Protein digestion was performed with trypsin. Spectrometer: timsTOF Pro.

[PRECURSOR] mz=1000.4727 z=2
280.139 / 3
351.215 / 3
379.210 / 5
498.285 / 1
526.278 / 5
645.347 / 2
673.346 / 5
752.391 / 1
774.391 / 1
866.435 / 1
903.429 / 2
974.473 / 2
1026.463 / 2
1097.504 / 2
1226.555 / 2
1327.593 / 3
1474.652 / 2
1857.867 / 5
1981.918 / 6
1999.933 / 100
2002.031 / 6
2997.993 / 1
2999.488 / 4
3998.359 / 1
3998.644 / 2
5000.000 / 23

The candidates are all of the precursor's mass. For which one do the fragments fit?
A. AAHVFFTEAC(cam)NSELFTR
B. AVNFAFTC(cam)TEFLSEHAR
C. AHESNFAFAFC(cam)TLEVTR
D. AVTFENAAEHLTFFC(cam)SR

Answer: A

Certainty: high
Peak labels:
m/z 280.139: b3+
m/z 351.215: a4+
m/z 379.210: b4+
m/z 498.285: a5+
m/z 526.278: b5+
m/z 645.347: a6+
m/z 673.346: b6+
m/z 752.391: y6+
m/z 774.391: b7+
m/z 866.435: y7+
m/z 903.429: b8+
m/z 974.473: b9+
m/z 1026.463: y8+
m/z 1097.504: y9+
m/z 1226.555: y10+
m/z 1327.593: y11+
m/z 1474.652: y12+
m/z 1857.867: y15+
m/z 1999.933: prec+